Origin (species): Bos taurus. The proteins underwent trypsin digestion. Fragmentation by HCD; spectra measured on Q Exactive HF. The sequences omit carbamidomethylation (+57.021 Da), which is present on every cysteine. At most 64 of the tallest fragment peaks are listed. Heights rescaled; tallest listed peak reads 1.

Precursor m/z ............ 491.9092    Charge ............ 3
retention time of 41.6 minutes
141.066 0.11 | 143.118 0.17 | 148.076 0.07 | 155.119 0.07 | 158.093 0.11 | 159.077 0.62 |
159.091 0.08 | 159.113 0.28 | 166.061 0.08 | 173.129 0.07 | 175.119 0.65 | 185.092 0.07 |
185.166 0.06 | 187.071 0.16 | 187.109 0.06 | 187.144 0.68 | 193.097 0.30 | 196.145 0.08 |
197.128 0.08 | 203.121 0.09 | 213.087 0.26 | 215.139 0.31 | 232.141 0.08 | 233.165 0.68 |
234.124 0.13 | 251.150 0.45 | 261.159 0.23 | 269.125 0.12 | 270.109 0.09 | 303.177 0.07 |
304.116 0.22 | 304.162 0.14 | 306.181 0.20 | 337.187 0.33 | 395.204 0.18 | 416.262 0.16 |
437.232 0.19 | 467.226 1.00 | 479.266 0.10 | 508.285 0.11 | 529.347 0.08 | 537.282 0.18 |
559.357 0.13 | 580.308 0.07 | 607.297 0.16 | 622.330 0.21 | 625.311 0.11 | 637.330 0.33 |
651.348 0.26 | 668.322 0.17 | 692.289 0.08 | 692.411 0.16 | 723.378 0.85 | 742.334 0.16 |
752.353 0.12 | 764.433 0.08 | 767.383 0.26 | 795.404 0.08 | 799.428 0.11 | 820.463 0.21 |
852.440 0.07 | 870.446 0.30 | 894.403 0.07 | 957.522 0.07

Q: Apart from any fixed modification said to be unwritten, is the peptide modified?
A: No, none.

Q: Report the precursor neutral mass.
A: 1472.706 Da, which is the difference m/z − 1.00728 multiplied by 3.

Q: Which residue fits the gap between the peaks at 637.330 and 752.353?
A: The observed gap, 115.023, agrees with the residue mass of aspartate (D), 115.027.

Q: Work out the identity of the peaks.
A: 175.119 -> y1, 304.162 -> y2, 467.226 -> y3, 580.308 -> y4, 637.330 -> y5, 752.353 -> y6, 251.150 -> b2, 437.232 -> b3, 625.311 -> b5, 894.403 -> b8, 158.093 -> y1-NH3, 607.297 -> b5-H2O, 270.109 -> internal-PDG, 159.091 -> W immonium

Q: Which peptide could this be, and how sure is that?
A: LHWTSPDGIYER - firm

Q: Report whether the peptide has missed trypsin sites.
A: No.